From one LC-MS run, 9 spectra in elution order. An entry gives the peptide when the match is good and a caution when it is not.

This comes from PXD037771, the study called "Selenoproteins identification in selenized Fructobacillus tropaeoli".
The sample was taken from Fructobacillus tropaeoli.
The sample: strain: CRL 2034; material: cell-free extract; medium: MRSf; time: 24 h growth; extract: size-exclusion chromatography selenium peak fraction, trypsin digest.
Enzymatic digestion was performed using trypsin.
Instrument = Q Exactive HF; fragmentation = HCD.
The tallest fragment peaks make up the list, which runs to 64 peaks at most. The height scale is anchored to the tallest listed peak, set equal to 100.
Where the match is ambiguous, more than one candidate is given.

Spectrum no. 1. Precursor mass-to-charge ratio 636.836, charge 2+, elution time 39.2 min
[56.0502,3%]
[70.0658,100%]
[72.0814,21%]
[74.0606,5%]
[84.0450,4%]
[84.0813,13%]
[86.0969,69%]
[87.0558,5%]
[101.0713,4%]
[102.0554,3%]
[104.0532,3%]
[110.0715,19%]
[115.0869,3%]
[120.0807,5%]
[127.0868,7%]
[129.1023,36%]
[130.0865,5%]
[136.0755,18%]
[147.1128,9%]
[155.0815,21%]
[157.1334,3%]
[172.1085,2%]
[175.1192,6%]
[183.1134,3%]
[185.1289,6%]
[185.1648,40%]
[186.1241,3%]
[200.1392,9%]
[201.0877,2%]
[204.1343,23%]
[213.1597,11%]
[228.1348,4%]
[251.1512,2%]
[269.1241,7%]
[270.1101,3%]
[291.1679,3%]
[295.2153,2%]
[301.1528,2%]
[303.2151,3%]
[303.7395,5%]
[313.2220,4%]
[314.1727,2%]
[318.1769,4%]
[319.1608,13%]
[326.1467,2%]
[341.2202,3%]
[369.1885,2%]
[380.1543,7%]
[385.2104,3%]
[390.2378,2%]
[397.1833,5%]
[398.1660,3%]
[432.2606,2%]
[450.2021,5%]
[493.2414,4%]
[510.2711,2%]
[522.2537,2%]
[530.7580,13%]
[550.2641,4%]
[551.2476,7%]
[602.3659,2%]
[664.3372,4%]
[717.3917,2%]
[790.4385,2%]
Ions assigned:
| m/z | ion |
|---|---|
| 147.1128 | y1 |
| 204.1343 | y2 |
| 319.1608 | y3 |
| 450.2021 | y4 |
| 551.2476 | y5 |
| 664.3372 | y6 |
| 530.7580 | y11++ |
| 213.1597 | b2 |
| 129.1023 | y1-H2O |
| 130.0865 | y1-NH3 |
| 186.1241 | y2-H2O |
| 301.1528 | y3-H2O |
| 185.1648 | a2 |
| 127.0868 | int. PG-CO |
| 155.0815 | int. PG |
| 157.1334 | int. AI-CO |
| 185.1289 | int. AI |
| 269.1241 | int. PGN |
| 326.1467 | int. PGNG |
| 397.1833 | int. PGNGA |
| 70.0658 | imm. P |
| 72.0814 | imm. V |
| 74.0606 | imm. T |
| 84.0813 | imm. K-NH3 |
| 86.0969 | imm. L/I |
| 87.0558 | imm. N |
| 104.0532 | imm. M |
Candidates: {"LVPGNGAITMN[Deamidated]GK": "98%"}

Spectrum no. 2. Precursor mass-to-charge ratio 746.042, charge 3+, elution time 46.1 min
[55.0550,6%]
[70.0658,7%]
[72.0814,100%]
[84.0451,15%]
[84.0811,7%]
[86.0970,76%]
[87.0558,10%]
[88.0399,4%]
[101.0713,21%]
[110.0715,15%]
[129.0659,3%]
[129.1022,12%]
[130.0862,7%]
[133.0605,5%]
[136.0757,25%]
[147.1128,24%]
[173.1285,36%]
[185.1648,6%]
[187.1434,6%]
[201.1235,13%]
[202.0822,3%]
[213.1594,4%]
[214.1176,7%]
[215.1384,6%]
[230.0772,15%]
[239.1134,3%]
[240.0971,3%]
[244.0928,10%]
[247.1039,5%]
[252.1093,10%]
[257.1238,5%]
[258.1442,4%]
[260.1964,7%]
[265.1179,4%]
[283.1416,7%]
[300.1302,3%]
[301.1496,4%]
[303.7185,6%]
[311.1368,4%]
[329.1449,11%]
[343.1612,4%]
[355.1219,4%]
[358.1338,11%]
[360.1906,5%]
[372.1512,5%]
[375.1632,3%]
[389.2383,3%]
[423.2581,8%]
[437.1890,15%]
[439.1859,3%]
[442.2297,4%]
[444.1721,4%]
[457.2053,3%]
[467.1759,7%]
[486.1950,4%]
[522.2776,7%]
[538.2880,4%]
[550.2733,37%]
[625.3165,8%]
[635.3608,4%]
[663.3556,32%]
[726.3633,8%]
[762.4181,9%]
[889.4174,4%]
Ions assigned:
| m/z | ion |
|---|---|
| 147.1128 | y1 |
| 260.1964 | y2 |
| 423.2581 | y3 |
| 538.2880 | y4 |
| 625.3165 | y5 |
| 726.3633 | y6 |
| 889.4174 | y7 |
| 252.1093 | b2 |
| 437.1890 | b5 |
| 550.2733 | b6 |
| 663.3556 | b7 |
| 762.4181 | b8 |
| 129.1022 | y1-H2O |
| 130.0862 | y1-NH3 |
| 522.2776 | a6 |
| 635.3608 | a7 |
| 129.0659 | int. GA |
| 185.1648 | int. LV-CO |
| 202.0822 | int. ND-CO |
| 213.1594 | int. LV |
| 214.1176 | int. VN |
| 230.0772 | int. ND |
| 244.0928 | int. DQ |
| 257.1238 | int. QQ |
| 265.1179 | int. YT |
| 300.1302 | int. NGGA |
| 329.1449 | int. VND |
| 358.1338 | int. NDQ |
| 372.1512 | int. DQQ |
| 442.2297 | int. LVND |
| 457.2053 | int. VNDQ |
| 467.1759 | int. YTSD |
| 486.1950 | int. NDQQ |
| 72.0814 | imm. V |
| 84.0451 | imm. Q-NH3 |
| 84.0811 | imm. K-NH3 |
| 86.0970 | imm. L/I |
| 87.0558 | imm. N |
| 88.0399 | imm. D |
| 101.0713 | imm. Q |
| 110.0715 | imm. H |
| 136.0757 | imm. Y |
Candidates: {"HNGGAILVNDQQVYTSDYIK with an M+1 precursor": "98%"}

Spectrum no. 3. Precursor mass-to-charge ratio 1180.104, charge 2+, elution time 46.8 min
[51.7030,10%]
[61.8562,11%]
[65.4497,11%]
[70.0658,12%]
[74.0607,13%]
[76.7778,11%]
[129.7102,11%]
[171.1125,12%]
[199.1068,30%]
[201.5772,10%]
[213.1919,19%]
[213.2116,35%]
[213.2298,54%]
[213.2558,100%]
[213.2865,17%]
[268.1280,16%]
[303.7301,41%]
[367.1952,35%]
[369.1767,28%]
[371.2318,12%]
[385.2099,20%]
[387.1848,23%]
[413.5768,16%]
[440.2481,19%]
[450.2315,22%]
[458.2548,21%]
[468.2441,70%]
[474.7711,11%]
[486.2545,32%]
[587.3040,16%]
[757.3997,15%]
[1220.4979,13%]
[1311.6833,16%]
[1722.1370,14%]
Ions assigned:
| m/z | ion |
|---|---|
| 199.1068 | b2 |
| 387.1848 | b4 |
| 486.2545 | b5 |
| 587.3040 | b6 |
| 757.3997 | b8 |
| 369.1767 | b4-H2O |
| 468.2441 | b5-H2O |
| 74.0607 | a1 |
| 171.1125 | a2 |
| 70.0658 | imm. P |
Candidates: {"TPTSVTVAVPDTVANPQNYQQK with an M+1 precursor": "60%"}

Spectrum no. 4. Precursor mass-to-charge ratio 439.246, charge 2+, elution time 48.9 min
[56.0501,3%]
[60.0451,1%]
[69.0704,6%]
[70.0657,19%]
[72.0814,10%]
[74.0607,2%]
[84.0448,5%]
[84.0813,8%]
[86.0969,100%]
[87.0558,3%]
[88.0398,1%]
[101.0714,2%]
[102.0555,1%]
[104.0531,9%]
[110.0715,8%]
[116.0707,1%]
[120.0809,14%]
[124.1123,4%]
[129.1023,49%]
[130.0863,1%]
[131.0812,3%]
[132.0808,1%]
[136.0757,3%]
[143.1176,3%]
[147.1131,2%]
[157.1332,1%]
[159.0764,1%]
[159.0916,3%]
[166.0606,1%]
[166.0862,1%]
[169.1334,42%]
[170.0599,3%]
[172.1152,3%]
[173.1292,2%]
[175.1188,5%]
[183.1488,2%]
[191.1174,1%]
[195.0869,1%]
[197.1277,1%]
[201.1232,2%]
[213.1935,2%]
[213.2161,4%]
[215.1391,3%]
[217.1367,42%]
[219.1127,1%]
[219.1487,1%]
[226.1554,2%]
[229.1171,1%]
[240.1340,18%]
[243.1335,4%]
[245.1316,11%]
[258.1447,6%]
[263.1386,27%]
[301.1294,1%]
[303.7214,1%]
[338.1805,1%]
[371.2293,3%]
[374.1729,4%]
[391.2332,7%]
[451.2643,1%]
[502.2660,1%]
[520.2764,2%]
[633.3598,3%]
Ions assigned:
| m/z | ion |
|---|---|
| 166.0862 | y1 |
| 263.1386 | y2 |
| 391.2332 | y3 |
| 520.2764 | y4 |
| 633.3598 | y5 |
| 245.1316 | b2 |
| 502.2660 | y4-H2O |
| 217.1367 | a2 |
| 215.1391 | int. IE-CO |
| 226.1554 | int. KP |
| 240.1340 | int. EK-H2O |
| 243.1335 | int. IE |
| 258.1447 | int. EK |
| 371.2293 | int. IEK |
| 374.1729 | int. MIE |
| 70.0657 | imm. P |
| 84.0448 | imm. E-H2O |
| 84.0813 | imm. K-NH3 |
| 86.0969 | imm. L/I |
| 102.0555 | imm. E |
| 104.0531 | imm. M |
| 120.0809 | imm. F |
Candidates: {"IMIEKPF": "70%"}

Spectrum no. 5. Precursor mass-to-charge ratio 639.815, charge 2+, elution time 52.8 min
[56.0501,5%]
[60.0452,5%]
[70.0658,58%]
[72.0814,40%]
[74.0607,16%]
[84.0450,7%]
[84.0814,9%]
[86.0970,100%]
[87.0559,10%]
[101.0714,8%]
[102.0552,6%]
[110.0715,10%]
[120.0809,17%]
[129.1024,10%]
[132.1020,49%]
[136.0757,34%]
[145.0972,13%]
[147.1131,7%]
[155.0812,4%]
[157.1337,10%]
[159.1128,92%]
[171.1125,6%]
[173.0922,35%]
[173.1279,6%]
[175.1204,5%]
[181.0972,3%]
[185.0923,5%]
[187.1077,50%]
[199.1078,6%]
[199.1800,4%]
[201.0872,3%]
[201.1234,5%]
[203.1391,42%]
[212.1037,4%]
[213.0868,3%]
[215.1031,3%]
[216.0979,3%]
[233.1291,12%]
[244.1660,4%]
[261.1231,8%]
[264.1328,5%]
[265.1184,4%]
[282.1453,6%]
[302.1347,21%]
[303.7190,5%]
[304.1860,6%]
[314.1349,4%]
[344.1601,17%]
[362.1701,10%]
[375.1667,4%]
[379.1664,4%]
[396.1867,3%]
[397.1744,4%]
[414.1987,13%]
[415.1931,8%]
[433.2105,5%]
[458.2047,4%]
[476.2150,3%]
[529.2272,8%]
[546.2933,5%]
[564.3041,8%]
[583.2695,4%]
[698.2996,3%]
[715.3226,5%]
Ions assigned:
| m/z | ion |
|---|---|
| 132.1020 | y1 |
| 203.1391 | y2 |
| 304.1860 | y3 |
| 564.3041 | y5 |
| 187.1077 | b2 |
| 302.1347 | b3 |
| 715.3226 | b7 |
| 546.2933 | y5-H2O |
| 583.2695 | b6-H2O |
| 698.2996 | b7-NH3 |
| 60.0452 | a1 |
| 159.1128 | a2 |
| 145.0972 | int. TA-CO |
| 155.0812 | int. TA-H2O |
| 171.1125 | int. PT-CO |
| 173.0922 | int. TA |
| 181.0972 | int. PT-H2O |
| 185.0923 | int. DP-CO |
| 199.1078 | int. PT |
| 212.1037 | int. NP |
| 213.0868 | int. DP |
| 215.1031 | int. VD |
| 216.0979 | int. TN |
| 233.1291 | int. PY-CO |
| 261.1231 | int. PY |
| 265.1184 | int. YT |
| 314.1349 | int. DPT |
| 344.1601 | int. PYT-H2O |
| 362.1701 | int. PYT |
| 375.1667 | int. NPY |
| 414.1987 | int. PTTN |
| 433.2105 | int. PYTA |
| 476.2150 | int. TNPY |
| 70.0658 | imm. P |
| 72.0814 | imm. V |
| 74.0607 | imm. T |
| 86.0970 | imm. L/I |
| 87.0559 | imm. N |
| 136.0757 | imm. Y |
Candidates: {"SVDPTTNPYTAL": "99%"}

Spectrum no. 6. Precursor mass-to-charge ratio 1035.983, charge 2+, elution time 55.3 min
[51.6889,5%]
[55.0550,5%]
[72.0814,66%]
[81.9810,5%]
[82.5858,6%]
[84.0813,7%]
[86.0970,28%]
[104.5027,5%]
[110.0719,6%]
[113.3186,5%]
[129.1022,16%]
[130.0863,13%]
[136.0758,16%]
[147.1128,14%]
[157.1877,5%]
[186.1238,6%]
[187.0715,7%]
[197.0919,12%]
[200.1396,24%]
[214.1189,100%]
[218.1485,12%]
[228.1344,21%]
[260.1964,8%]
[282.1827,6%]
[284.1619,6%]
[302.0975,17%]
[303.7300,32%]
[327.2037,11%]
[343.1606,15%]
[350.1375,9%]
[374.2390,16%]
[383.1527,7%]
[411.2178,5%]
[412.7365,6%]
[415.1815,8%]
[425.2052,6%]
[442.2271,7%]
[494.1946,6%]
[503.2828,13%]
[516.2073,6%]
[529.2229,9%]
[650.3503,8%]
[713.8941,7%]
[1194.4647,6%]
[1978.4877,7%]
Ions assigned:
| m/z | ion |
|---|---|
| 147.1128 | y1 |
| 260.1964 | y2 |
| 374.2390 | y3 |
| 503.2828 | y4 |
| 650.3503 | y5 |
| 214.1189 | b2 |
| 327.2037 | b3 |
| 442.2271 | b4 |
| 129.1022 | y1-H2O |
| 130.0863 | y1-NH3 |
| 197.0919 | b2-NH3 |
| 425.2052 | b4-NH3 |
| 186.1238 | a2 |
| 187.0715 | int. GE |
| 200.1396 | int. NL-CO |
| 228.1344 | int. NL |
| 302.0975 | int. DGE |
| 343.1606 | int. NLD |
| 350.1375 | int. GEY |
| 415.1815 | int. LDGE |
| 72.0814 | imm. V |
| 84.0813 | imm. K-NH3 |
| 86.0970 | imm. L/I |
| 136.0758 | imm. Y |
Candidates: {"VNLDGEYGGDAPMTFENLK with an M+1 precursor": "90%"}

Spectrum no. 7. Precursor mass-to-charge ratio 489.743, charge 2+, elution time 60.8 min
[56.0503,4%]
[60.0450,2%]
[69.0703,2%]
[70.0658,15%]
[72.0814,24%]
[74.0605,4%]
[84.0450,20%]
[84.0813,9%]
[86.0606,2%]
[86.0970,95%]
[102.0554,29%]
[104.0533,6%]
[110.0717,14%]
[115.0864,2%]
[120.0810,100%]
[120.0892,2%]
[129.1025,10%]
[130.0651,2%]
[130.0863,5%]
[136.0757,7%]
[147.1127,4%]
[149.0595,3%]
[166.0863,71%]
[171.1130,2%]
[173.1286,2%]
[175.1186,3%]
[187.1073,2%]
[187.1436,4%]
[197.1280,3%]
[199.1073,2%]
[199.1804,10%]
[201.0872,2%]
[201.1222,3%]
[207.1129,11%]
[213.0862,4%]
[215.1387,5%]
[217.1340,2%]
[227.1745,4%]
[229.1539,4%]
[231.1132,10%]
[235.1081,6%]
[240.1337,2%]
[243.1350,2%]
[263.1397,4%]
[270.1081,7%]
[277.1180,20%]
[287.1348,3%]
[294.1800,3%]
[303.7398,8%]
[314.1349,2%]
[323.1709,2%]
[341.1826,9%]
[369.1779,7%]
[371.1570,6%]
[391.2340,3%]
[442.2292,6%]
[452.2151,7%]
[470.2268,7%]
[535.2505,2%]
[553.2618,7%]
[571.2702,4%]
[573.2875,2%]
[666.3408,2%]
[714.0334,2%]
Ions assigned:
| m/z | ion |
|---|---|
| 166.0863 | y1 |
| 199.1073 | b2 |
| 314.1349 | b3 |
| 371.1570 | b4 |
| 470.2268 | b5 |
| 571.2702 | b6 |
| 277.1180 | y2-H2O |
| 452.2151 | b5-H2O |
| 553.2618 | b6-H2O |
| 666.3408 | b7-H2O |
| 74.0605 | a1 |
| 171.1130 | a2 |
| 442.2292 | a5 |
| 173.1286 | int. VT-CO |
| 187.1436 | int. TL-CO |
| 197.1280 | int. TL-H2O |
| 201.1222 | int. VT |
| 213.0862 | int. PD |
| 215.1387 | int. TL |
| 243.1350 | int. LE |
| 270.1081 | int. PDG |
| 369.1779 | int. PDGV |
| 70.0658 | imm. P |
| 72.0814 | imm. V |
| 84.0450 | imm. E-H2O |
| 86.0970 | imm. L/I |
| 102.0554 | imm. E |
| 120.0810 | imm. F |
Candidates: {"TPDGVTLEF": "99%"}

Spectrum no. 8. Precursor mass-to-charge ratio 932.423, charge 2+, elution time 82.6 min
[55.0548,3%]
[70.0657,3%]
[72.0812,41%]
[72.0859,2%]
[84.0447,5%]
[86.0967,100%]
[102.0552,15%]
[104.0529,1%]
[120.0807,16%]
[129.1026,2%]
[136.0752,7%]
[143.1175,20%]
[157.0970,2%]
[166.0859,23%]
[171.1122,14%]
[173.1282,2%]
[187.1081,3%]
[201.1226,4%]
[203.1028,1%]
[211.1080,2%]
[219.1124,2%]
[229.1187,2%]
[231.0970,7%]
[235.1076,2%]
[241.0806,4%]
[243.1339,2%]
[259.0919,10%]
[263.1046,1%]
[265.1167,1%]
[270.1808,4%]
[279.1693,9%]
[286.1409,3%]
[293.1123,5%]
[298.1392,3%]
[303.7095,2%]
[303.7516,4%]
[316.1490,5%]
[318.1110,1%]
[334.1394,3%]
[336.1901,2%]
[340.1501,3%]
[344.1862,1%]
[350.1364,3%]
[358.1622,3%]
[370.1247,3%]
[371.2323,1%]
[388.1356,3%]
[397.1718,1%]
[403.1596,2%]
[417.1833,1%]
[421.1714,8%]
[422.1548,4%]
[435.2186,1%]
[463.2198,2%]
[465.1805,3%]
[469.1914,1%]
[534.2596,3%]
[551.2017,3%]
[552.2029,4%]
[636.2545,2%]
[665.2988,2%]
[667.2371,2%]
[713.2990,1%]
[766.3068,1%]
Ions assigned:
| m/z | ion |
|---|---|
| 166.0859 | y1 |
| 279.1693 | y2 |
| 336.1901 | y3 |
| 201.1226 | b2 |
| 316.1490 | b3 |
| 463.2198 | b4 |
| 534.2596 | b5 |
| 665.2988 | b6 |
| 298.1392 | b3-H2O |
| 173.1282 | a2 |
| 129.1026 | int. VG-CO |
| 143.1175 | int. GL-CO |
| 157.0970 | int. VG |
| 171.1122 | int. GL |
| 211.1080 | int. EV-H2O |
| 219.1124 | int. FA |
| 229.1187 | int. EV |
| 231.0970 | int. EE-CO |
| 241.0806 | int. EE-H2O |
| 259.0919 | int. EE |
| 265.1167 | int. YE-CO |
| 270.1808 | int. VGL |
| 286.1409 | int. EVG |
| 293.1123 | int. YE |
| 318.1110 | int. AMD |
| 334.1394 | int. DFA |
| 340.1501 | int. EEV-H2O |
| 350.1364 | int. SDF |
| 358.1622 | int. EEV |
| 370.1247 | int. EEE-H2O |
| 388.1356 | int. EEE |
| 421.1714 | int. SDFA |
| 422.1548 | int. YEE |
| 465.1805 | int. DFAM |
| 72.0812 | imm. V |
| 84.0447 | imm. E-H2O |
| 86.0967 | imm. L/I |
| 102.0552 | imm. E |
| 104.0529 | imm. M |
| 120.0807 | imm. F |
| 136.0752 | imm. Y |
Candidates: {"ISDFAMDVYEEEVGLF": "99%"}

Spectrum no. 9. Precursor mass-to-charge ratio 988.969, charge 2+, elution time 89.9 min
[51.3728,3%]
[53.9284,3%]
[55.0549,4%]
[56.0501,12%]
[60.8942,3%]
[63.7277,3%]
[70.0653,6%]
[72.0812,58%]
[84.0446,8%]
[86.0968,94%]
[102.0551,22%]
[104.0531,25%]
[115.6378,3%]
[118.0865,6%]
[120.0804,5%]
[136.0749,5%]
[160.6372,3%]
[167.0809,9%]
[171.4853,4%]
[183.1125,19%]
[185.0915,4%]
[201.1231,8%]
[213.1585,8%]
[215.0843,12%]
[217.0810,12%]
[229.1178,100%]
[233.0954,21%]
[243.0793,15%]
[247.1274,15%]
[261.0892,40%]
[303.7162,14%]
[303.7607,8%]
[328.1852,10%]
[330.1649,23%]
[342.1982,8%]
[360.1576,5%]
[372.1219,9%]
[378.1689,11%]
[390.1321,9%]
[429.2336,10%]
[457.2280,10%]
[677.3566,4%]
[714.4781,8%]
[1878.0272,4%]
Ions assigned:
| m/z | ion |
|---|---|
| 118.0865 | y1 |
| 247.1274 | y2 |
| 378.1689 | y3 |
| 217.0810 | b2 |
| 330.1649 | b3 |
| 429.2336 | b4 |
| 229.1178 | y2-H2O |
| 360.1576 | y3-H2O |
| 213.1585 | int. LV |
| 233.0954 | int. EM-CO |
| 243.0793 | int. EM-H2O |
| 261.0892 | int. EM |
| 328.1852 | int. DLV |
| 372.1219 | int. EME-H2O |
| 390.1321 | int. EME |
| 457.2280 | int. DLVE |
| 72.0812 | imm. V |
| 84.0446 | imm. E-H2O |
| 86.0968 | imm. L/I |
| 102.0551 | imm. E |
| 104.0531 | imm. M |
Candidates: {"TDLVDDEELIDLVEMEV": "90%"}